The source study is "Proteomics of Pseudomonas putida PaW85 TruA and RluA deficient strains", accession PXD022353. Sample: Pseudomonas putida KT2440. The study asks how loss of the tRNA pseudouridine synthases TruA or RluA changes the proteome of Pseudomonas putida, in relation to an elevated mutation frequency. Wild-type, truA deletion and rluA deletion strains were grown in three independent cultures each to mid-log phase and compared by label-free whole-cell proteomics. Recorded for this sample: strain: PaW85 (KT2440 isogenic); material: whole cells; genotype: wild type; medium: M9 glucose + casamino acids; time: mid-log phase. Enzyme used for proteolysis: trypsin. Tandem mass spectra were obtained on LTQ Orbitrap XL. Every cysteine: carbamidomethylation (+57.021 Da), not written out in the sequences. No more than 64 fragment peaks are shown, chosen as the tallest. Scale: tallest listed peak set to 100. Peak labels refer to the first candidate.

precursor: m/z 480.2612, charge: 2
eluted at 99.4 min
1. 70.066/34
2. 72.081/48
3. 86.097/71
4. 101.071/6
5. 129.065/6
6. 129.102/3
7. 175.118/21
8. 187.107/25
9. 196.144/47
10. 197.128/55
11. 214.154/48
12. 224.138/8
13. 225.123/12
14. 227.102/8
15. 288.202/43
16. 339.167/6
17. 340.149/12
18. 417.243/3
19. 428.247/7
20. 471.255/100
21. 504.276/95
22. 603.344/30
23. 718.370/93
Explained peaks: 175.118 -> y1, 288.202 -> y2, 417.243 -> y3, 504.276 -> y4, 603.344 -> y5, 718.370 -> y6, 224.138 -> b2-H2O, 225.123 -> b2-NH3, 339.167 -> b3-H2O, 340.149 -> b3-NH3, 101.071 -> a1, 214.154 -> a2, 471.255 -> parent-H2O²⁺, 187.107 -> int VS, 72.081 -> imm. V, 86.097 -> imm. L/I
Best candidate: QIDVSELR
Reliability: firm, 99%
Not ruled out: none
Modified residues: none
Chemical formula: C40H70N12O15
Calculated mass: 958.5084 Da
Error: -0.5 ppm
Matched intensity: 80%
Protein match: Toxin secretion ATP-binding protein (paxB, Q88RG3)
Species: Pseudomonas putida
Precursor neutral mass: 958.508 Da